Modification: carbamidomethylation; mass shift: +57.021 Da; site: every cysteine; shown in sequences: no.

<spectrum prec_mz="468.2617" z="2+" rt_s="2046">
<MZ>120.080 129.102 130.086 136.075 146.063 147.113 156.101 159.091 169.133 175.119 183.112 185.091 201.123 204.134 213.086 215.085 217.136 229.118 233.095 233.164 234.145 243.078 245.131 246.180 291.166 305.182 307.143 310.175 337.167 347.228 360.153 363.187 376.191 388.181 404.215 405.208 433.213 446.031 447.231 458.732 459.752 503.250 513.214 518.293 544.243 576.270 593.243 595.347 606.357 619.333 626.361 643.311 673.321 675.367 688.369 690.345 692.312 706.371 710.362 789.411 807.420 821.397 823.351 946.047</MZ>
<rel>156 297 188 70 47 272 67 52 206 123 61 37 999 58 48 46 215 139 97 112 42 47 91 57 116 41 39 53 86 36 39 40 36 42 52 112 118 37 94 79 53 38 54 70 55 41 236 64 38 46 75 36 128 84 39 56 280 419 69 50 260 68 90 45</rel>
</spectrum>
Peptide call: KPDFTTVK
Chance of being right: 99%
PTMs: none
Chemical formula: C43H70N10O13
Theoretical neutral mass: 934.5124 Da
Share of listed intensity explained: 27%
Bonds covered: 6 of 7
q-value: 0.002
From protein: Immunoglobulin superfamily DCC subclass member 4 (IGDCC4, Q8TDY8)
Fragment ions: 147.113 -> y1, 246.180 -> y2, 347.228 -> y3, 595.347 -> y5, 710.362 -> y6, 807.420 -> y7, 404.215 -> y7(2+), 690.345 -> b6, 789.411 -> b7, 129.102 -> y1-H2O, 130.086 -> y1-NH3, 673.321 -> b6-NH3, 337.167 -> b6-NH3(2+), 459.752 -> parent-NH3(2+), 360.153 -> int. PDF, 120.080 -> immonium F
Likely interfering peptide: DISTLNSGK/2 at m/z 467.75, with 204.134 -> y2, 229.118 -> b2, 291.166 -> y3, 405.208 -> y4, 518.293 -> y5, 706.371 -> y7

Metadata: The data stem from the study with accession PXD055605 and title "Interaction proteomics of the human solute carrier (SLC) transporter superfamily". The biological material was derived from Homo sapiens. Cleaved with trypsin. Acquisition: HCD on Q Exactive.